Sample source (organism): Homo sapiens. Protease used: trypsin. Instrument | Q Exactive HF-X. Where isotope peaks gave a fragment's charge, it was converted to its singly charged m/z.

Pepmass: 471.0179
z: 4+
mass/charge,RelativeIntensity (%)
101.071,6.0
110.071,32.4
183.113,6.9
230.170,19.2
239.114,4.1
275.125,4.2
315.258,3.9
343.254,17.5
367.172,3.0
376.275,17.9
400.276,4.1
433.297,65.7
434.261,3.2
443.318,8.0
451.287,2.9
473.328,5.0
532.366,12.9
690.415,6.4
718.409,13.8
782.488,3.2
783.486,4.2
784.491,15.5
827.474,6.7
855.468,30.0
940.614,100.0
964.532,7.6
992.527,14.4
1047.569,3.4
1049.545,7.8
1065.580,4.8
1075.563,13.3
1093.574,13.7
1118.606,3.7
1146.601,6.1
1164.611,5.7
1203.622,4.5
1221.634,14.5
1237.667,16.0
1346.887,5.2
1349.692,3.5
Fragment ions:
mz,ion
101.071,Imm-Q
110.071,Imm-H
230.170,cleaved tag
239.114,int(HT)
275.125,int(HH)
367.172,int(HTAG)
376.275,y1+
433.297,y2+
434.261,b2+
532.366,y3+
690.415,a5+
718.409,b5+
827.474,a6+
855.468,b6+
964.532,a7+
992.527,b7+
1065.580,a8+
1075.563,b8-H2O+
1093.574,b8+
1146.601,b9-H2O+
1164.611,b9+
1203.622,b10-H2O+
1221.634,b10+
1349.692,b11+
Proposed peptide: (+229.16)-FGQGVHHTAGQVGK(+229.16)
Match confidence: 95%
Modifications: a TMT 6/10/11-plex tag on the N-terminus and a TMT 6/10/11-plex tag on K14
Calculated monoisotopic mass: 1880.0423 Da
Bonds covered: 10 of 13
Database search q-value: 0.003
Protein: Suprabasin (SBSN, Q6UWP8)
Organism: Homo sapiens
Residues the ladder does not order: F1-G2, Q3-V5